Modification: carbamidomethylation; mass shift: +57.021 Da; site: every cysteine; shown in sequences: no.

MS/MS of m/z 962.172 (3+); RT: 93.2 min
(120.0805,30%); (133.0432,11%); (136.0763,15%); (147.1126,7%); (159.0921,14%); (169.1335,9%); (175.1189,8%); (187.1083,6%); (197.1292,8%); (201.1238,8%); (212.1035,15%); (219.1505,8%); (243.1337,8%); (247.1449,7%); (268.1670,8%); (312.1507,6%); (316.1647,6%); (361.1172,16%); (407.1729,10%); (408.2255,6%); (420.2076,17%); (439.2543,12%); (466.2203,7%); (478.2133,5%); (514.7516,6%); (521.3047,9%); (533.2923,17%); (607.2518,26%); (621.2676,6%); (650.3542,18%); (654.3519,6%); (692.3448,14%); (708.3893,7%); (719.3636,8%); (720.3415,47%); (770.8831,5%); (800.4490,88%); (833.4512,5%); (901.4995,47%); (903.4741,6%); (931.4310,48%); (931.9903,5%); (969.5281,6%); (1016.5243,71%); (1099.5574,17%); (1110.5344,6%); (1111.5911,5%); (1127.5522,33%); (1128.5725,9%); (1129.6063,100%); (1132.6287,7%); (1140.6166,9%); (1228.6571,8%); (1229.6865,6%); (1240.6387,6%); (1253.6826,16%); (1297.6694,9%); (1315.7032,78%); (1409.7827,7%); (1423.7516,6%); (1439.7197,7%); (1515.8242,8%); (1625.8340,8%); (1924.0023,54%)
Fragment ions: 147.1126 = y1 +K, 420.2076 = y4 +SGE, 533.2923 = y5 +L, 800.4490 = y8 +PGI, 901.4995 = y9 +T, 1016.5243 = y10 +D, 1129.6063 = y11 +I, 1315.7032 = y13 +SV, 1515.8242 = y15 +SI, 247.1449 = b2 +FV, 407.1729 = b3 +C, 478.2133 = b4 +A, 607.2518 = b5 +Q[+0.9840], 720.3415 = b6 +L, 931.4310 = b8 +PN, 1127.5522 = b10 +PV, 1240.6387 = b11 +L, 1111.5911 = y11-18, 1110.5344 = b10-17, 219.1505 = a2, 692.3448 = a6, 1099.5574 = a10, 169.1335 = int PV-28, 187.1083 = int SV, 197.1292 = int PV, 201.1238 = int SI, 212.1035 = int PN, 243.1337 = int Q[+0.9840]L, 268.1670 = int PGI, 361.1172 = int CAQ[+0.9840], 408.2255 = int PNPV, 439.2543 = int PVLE, 521.3047 = int PNPVL, 650.3542 = int PNPVLE, 120.0805 = imm(F), 133.0432 = imm(C(cam))
Match: FVCAQ[+0.9840]LPNPVLESISVIDTPGILSGEK
ID confidence: very strong, 98%
Modified residues: deamidation on Q5; Theoretical neutral mass: 2883.4940 Da; Backbone bonds with an ion: 17 of 26; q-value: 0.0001; Protein: EH domain-containing protein 3 (EHD3, Q9NZN3); Species: Homo sapiens; Precursor neutral mass: 2883.494 Da; Residues the ladder does not order: F1-V2, P7-N8, P9-V10, S13-I14, S15-V16, P20-I22, S24-E26

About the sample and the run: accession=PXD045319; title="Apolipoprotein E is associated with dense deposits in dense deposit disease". Species of origin: Homo sapiens. Sample conditions: material: laser-microdissected glomeruli (FFPE kidney biopsy). The enzyme used for digestion was trypsin.